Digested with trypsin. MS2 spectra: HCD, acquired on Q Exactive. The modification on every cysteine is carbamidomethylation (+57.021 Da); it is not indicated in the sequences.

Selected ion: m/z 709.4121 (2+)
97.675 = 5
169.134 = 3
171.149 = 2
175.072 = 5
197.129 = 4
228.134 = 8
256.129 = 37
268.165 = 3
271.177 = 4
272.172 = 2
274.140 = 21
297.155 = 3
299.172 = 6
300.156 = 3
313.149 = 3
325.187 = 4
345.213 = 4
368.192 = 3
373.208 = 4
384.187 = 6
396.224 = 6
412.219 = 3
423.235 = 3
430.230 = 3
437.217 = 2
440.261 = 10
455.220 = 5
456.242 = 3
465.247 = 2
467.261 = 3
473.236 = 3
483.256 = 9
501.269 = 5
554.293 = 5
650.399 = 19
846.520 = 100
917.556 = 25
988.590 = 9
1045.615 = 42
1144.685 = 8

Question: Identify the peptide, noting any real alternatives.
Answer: SSVVGAAPVPLPAPR
Reliability: 99%

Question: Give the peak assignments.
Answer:
* 169.134 = internal PV-CO
* 175.072 = b2
* 197.129 = internal PV
* 228.134 = internal VGA
* 256.129 = b3-H2O
* 268.165 = internal APV
* 272.172 = y2
* 274.140 = b3
* 297.155 = internal GAAP
* 299.172 = internal VGAA
* 345.213 = a4
* 373.208 = b4
* 412.219 = b5-H2O
* 423.235 = y4-NH3
* 430.230 = b5
* 440.261 = y4
* 483.256 = b6-H2O
* 501.269 = b6
* 554.293 = b7-H2O
* 650.399 = y6
* 846.520 = y8
* 917.556 = y9
* 988.590 = y10
* 1045.615 = y11
* 1144.685 = y12

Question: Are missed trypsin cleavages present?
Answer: Missed cleavages: none.

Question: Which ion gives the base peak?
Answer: The annotation at m/z 846.520 is y8, which stands for the last 8 residues (PVPLPAPR), charge 1+.